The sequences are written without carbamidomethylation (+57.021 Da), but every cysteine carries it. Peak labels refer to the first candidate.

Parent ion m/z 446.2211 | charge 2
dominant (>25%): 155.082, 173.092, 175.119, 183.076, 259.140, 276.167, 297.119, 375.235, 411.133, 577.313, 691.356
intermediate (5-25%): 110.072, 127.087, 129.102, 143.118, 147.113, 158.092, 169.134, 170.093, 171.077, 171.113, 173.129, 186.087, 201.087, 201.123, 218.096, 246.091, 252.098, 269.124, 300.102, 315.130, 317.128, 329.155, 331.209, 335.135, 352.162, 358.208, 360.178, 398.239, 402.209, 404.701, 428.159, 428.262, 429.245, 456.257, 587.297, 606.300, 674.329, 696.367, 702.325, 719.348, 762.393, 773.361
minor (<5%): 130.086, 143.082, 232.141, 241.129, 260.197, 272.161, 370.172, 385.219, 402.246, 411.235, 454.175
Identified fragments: 175.119 [y1], 276.167 [y2], 375.235 [y3], 577.313 [y5], 691.356 [y6], 762.393 [y7], 201.087 [b2], 315.130 [b3], 158.092 [y1-17], 259.140 [y2-17], 358.208 [y3-17], 428.262 [y4-18], 429.245 [y4-17], 674.329 [y6-17], 183.076 [b2-18], 297.119 [b3-18], 428.159 [b4-18], 173.092 [a2], 143.118 [internal-AV-28], 171.113 [internal-AV], 173.129 [internal-VT-28], 186.087 [internal-AN], 201.123 [internal-VT], 218.096 [internal-NM-28], 246.091 [internal-NM], 272.161 [internal-AVT], 317.128 [internal-ANM]
Peptide matches:
1. EANMAVTR [0.99]
Modified residues: none | Formula: C35H62N12O13S | Error: -0.4 ppm | Cleavages seen: 6 of 7

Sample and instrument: The biological source of the sample is Homo sapiens. Sample details: clinical group: histologically normal; time: adult; material: lung; extract: SDS-PAGE gel protein fractionation; method: gel fractionation, LTQ Orbitrap Elite; fraction: 01. The proteins were cleaved with trypsin. Fragmentation was carried out by HCD.